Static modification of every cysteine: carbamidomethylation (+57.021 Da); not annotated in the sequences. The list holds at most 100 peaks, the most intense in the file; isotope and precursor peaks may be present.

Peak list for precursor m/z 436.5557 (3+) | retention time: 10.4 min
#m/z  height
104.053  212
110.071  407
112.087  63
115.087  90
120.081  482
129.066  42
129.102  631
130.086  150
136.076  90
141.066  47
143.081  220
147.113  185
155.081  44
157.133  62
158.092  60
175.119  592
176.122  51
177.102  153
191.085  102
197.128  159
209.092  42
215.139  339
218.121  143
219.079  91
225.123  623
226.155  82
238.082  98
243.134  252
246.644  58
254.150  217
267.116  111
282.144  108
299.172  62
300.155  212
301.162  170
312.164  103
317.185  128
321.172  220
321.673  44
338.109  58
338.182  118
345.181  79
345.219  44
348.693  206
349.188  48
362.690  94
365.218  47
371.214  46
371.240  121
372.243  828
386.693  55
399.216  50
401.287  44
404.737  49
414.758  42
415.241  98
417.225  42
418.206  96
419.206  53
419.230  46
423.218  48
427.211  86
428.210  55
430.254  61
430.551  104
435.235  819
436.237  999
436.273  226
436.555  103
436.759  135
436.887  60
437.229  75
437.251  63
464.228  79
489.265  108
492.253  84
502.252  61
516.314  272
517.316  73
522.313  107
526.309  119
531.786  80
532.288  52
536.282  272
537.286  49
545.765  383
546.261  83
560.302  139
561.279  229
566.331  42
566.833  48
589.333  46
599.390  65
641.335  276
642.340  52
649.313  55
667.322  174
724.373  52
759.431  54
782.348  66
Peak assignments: 104.053: imm. M; 112.087: imm. R-NH3; 136.076: imm. Y; 158.092: y1-NH3; 175.119: y1; 176.122: y1 iso1; 218.121: y3²⁺; 312.164: b6-H2O²⁺; 321.172: b6²⁺; 321.673: b6²⁺ iso1; 338.182: y2; 386.693: b7²⁺; 417.225: y3-H2O; 418.206: y3-NH3; 419.206: y3-NH3 iso1; 430.551: precursor-H2O³⁺; 436.555: precursor³⁺; 436.887: precursor³⁺ iso1; 526.309: b5; 536.282: y4; 537.286: y4 iso1; 641.335: b6; 642.340: b6 iso1; 649.313: y5-H2O; 667.322: y5; 782.348: y6
Possible peptides:
1) GSRPKN[Deamidated]MTPYR - 99%
Mods: deamidation on N6; Elemental formula: C55H90N18O17S; Monoisotopic mass: 1306.6452 Da; Precursor mass error: +0.1 ppm; Explained intensity: 22%; Cleavages seen: 6 of 10; Protein: Dystroglycan 1 (DAG1, Q14118); Protein positions: 877-887; Protein's organism: Homo sapiens; Neutral mass: 1306.645 Da

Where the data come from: The sample was obtained from Homo sapiens. Protease for the digest: trypsin. Instrument and fragmentation method: Q Exactive, HCD.